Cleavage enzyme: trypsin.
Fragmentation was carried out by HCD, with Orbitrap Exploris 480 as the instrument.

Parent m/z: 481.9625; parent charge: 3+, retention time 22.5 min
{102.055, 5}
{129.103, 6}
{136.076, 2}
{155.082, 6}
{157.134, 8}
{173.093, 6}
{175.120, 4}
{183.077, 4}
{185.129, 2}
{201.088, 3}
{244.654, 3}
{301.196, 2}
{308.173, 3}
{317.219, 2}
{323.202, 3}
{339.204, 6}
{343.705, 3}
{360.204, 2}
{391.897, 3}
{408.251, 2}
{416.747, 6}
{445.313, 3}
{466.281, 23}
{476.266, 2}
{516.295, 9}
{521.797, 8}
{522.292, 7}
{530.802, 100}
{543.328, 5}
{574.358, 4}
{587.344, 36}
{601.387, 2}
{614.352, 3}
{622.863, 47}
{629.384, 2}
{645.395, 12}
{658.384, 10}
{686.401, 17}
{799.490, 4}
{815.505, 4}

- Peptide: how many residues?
  A total of 13 residues.

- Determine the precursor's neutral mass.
  1442.866 Da, from (m/z − 1.00728) × 3.

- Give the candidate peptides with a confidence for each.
  1. VRPYLGLAEKLGK (confidence 99%)

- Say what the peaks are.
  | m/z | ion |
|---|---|
| 686.401 | b6+ |
| 645.395 | y6+ |
| 516.295 | b4+ |
| 129.103 | y1-H2O+ |
| 102.055 | immonium E |
| 815.505 | y8+ |
| 574.358 | y5+ |
| 799.490 | b7+ |
| 323.202 | y6++ |
| 343.705 | b6++ |
| 445.313 | y4+ |
| 629.384 | b5+ |
| 317.219 | y3+ |
| 136.076 | immonium Y |
| 408.251 | y8++ |
| 601.387 | a5+ |